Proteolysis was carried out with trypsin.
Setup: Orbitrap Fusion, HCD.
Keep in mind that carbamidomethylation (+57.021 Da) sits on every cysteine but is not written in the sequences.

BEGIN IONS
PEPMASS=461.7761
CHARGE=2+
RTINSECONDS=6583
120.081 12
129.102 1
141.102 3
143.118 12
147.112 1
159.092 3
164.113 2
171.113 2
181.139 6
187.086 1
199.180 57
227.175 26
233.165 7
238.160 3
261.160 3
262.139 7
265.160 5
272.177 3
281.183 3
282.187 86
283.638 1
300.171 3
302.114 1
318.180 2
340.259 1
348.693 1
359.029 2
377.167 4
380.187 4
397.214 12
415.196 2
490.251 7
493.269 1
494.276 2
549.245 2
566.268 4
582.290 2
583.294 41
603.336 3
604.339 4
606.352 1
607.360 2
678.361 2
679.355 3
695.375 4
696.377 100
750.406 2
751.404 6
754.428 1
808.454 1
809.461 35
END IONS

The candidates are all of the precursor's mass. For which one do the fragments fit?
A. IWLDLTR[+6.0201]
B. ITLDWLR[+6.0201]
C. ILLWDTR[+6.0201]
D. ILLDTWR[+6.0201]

C, namely ILLWDTR[+6.0201].

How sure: 0.99
Peaks accounted for:
696.377,y5
282.187,y2
199.180,a2
583.294,y4
809.461,y6
227.175,b2
397.214,y3
181.139,y1
265.160,y2-NH3
380.187,y3-NH3
566.268,y4-NH3
159.092,W immonium
272.177,int LW-CO
679.355,y5-NH3
300.171,int LW
415.196,int LWD
678.361,y5-H2O
164.113,y1-NH3
348.693,y5^2+
302.114,int WD
283.638,y4-NH3^2+
340.259,b3